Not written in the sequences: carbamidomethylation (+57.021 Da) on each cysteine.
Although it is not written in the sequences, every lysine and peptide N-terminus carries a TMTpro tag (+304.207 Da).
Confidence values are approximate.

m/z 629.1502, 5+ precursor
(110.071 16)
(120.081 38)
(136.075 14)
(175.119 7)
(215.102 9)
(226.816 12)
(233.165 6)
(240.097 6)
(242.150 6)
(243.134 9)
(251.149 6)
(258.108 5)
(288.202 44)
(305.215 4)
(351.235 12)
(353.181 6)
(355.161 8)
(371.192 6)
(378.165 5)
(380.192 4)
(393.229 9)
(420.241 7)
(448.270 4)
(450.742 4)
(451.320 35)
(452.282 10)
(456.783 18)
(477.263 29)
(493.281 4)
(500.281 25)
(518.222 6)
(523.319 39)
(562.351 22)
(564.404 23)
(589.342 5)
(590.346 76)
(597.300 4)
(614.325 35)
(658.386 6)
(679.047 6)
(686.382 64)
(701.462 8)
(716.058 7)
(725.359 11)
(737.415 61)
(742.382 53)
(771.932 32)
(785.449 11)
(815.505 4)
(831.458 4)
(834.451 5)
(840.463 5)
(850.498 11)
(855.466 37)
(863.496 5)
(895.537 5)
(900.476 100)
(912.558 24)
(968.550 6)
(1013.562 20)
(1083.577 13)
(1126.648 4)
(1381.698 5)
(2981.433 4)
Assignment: DGIFLEQLELHPEQYLPNHLK
Confidence: confident
Modifications: only the fixed ones
Elemental formula: C133[13C]14H227N31[15N]4O40
Bond coverage: 13 of 20
Protein: Fumarate hydratase class I (fumB, Q6ML67)
Neutral mass: 3140.715 Da
Order not fixed by the main ion series: E6-Q7, L8-L10, P12-L16
Peak labels:
451.320 → y1
564.404 → y2
701.462 → y3
351.235 → y3^2
815.505 → y4
912.558 → y5
456.783 → y5^2
771.932 → y10^2
840.463 → y11^2
679.047 → y14^3
420.241 → b1
477.263 → b2
590.346 → b3
737.415 → b4
850.498 → b5
895.537 → y5-17
448.270 → y5-17^2
831.458 → y11-18^2
562.351 → a3
240.097 → internal EQ-18
242.150 → internal QL
243.134 → internal LE
251.149 → internal LH
258.108 → internal EQ
353.181 → internal LEQ-18
355.161 → internal PEQ
371.192 → internal LEQ
380.192 → internal ELH
518.222 → internal PEQY
110.071 → immonium H
120.081 → immonium F
136.075 → immonium Y
305.215 → cleaved tag

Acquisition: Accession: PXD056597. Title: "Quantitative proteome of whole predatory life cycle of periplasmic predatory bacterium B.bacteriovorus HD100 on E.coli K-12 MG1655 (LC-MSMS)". The sample derives from Bdellovibrio bacteriovorus HD100. Recorded for this sample: strain: HD100 and K-12 MG1655; material: cell pellet; genotype: wild type; medium: Ca/HEPES buffer. The digestion used trypsin. The data come from Orbitrap Fusion Lumos.